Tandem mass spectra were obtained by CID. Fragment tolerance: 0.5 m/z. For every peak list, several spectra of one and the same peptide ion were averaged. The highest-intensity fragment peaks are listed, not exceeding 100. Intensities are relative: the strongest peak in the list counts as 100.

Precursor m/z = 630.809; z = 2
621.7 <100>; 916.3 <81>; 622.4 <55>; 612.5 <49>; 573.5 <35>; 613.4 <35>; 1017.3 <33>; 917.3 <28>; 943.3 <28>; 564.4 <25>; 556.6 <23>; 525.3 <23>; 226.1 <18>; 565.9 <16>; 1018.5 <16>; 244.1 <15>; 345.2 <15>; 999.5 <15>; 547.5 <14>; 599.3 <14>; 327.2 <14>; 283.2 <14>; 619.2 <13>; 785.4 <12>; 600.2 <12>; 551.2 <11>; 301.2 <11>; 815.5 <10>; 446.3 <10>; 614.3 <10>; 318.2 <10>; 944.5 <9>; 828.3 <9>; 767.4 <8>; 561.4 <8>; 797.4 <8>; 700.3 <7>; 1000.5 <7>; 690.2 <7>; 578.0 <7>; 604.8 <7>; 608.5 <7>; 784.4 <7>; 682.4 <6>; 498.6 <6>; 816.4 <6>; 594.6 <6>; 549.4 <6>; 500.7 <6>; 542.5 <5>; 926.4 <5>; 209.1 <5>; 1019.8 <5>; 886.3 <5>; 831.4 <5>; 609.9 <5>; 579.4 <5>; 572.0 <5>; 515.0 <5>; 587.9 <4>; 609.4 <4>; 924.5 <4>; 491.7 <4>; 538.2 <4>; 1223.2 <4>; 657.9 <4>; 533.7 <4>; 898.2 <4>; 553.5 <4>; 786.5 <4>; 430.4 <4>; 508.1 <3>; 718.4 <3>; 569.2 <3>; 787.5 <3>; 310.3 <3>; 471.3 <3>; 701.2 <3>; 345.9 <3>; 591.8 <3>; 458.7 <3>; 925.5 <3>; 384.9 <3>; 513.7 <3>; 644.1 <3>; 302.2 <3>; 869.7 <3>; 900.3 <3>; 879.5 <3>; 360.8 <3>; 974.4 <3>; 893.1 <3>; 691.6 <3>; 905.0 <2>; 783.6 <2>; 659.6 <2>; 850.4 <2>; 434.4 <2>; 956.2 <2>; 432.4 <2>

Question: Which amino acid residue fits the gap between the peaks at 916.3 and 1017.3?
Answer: The step is 101.0; threonine (T) has residue mass 101.0 and matches it.

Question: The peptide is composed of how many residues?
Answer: Length: 10 residues.

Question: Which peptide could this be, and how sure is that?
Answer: DKTPEEDKWL - very strong

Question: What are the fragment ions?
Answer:
318.2: y2
446.3: y3
690.2: y5
916.3: y7
1017.3: y8
573.5: y9(2+)
244.1: b2
345.2: b3
700.3: b6
943.3: b8
564.4: y9-H2O(2+)
226.1: b2-H2O
327.2: b3-H2O
621.7: precursor-H2O(2+)
701.2: b6 13C
917.3: y7 13C

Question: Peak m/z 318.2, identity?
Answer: The peak at m/z 318.2 is assigned to y2, which represents the last 2 residues (WL), charge 1+.

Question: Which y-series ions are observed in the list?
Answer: y2, y3, y5, y7, y8 and y9.

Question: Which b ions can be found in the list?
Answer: b2, b3, b6 and b8.

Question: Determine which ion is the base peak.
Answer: m/z 621.7 corresponds to precursor-H2O(2+), i.e. the whole peptide after loss of water.